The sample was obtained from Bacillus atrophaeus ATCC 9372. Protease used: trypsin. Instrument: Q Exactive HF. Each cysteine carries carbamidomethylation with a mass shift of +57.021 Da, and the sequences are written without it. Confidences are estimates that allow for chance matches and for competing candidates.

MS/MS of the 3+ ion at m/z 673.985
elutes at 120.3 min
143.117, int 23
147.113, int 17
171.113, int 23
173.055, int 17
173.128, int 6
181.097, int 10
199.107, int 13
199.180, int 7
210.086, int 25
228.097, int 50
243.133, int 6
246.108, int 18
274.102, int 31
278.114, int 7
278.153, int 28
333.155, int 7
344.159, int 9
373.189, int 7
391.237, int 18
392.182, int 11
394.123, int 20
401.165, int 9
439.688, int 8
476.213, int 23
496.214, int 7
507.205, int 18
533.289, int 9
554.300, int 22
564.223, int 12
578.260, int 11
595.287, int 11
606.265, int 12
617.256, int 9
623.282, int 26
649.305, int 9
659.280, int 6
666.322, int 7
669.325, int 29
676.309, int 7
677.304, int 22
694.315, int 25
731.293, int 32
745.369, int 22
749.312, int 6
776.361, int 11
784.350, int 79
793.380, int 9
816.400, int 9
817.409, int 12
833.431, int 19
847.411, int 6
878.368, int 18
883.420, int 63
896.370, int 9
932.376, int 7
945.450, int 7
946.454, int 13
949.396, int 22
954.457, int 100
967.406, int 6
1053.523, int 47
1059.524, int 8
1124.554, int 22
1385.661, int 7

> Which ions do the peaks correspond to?
954.457 y(8), 784.350 y(6), 883.420 y(7), 1053.523 y(9), 731.293 b(7)-H2O, 274.102 b(3), 669.325 y(5), 278.153 y(2), 623.282 int(PTYNF), 694.315 int(PTYNFA), 143.117 int(AV-CO), 476.213 int(PTYN), 171.113 int(AV), 1124.554 y(10), 554.300 y(4), 949.396 b(9)-H2O, 394.123 int(DDY), 246.108 a(3), 391.237 y(3), 878.368 b(8)-H2O, 507.205 int(DDYL), 147.113 y(1), 173.055 b(2), 199.107 int(TP), 392.182 int(DYL), 181.097 int(TP-H2O), 896.370 b(8), 617.256 b(6)-H2O, 816.400 y(14)-H2O²⁺, 401.165 int(AVDD), 333.155 int(NFA), 278.114 int(YN), 1385.661 y(12), 496.214 int(YNFA), 967.406 b(9), 749.312 b(7)

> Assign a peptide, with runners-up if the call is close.
DGTPTYNFAVAVDDYLMK (0.99)

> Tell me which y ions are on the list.
y1, y2, y3, y4, y5, y6, y7, y8, y9, y10 and y12.

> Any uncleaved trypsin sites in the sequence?
Zero missed sites.

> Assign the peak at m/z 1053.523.
It is y(9) at m/z 1053.523: the last 9 residues (VAVDDYLMK), charge 1+.